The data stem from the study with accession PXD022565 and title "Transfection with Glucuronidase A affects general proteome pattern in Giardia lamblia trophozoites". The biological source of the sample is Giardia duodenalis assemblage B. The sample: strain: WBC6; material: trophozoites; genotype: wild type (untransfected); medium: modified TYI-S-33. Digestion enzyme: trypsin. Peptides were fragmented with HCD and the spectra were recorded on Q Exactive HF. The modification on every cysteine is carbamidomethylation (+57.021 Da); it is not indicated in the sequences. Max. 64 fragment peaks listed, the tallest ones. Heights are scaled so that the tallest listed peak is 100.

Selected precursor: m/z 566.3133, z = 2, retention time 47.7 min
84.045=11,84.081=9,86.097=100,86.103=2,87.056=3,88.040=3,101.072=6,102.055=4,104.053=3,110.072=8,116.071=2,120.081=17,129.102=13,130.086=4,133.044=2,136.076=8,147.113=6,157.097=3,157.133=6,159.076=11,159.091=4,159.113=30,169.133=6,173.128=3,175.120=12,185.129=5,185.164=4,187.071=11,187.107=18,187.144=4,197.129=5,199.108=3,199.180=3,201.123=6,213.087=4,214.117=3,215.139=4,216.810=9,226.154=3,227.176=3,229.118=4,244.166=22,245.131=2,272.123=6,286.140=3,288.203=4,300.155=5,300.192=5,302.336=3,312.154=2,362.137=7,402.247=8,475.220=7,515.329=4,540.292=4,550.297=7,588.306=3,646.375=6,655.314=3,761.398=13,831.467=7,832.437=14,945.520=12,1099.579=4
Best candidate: SVLADMLGAVR [99%]
Modifications: none; Calculated monoisotopic mass: 1130.6118 Da; Observed mass: 1130.612 Da; Residues the ladder does not order: S1-V2, G8-V10
Annotated peaks: {"immonium L/I": 86.097, "immonium D": 88.040, "immonium M": 104.053, "internal LA-CO": 157.133, "internal AD-CO": 159.076, "a2": 159.113, "y1": 175.120, "internal LA": 185.129, "internal AD": 187.071, "b2": 187.107, "internal ML": 245.131, "internal LAD": 300.155, "b3": 300.192, "y4": 402.247, "y5": 515.329, "y6": 646.375, "y7": 761.398, "y8": 832.437, "y9": 945.520}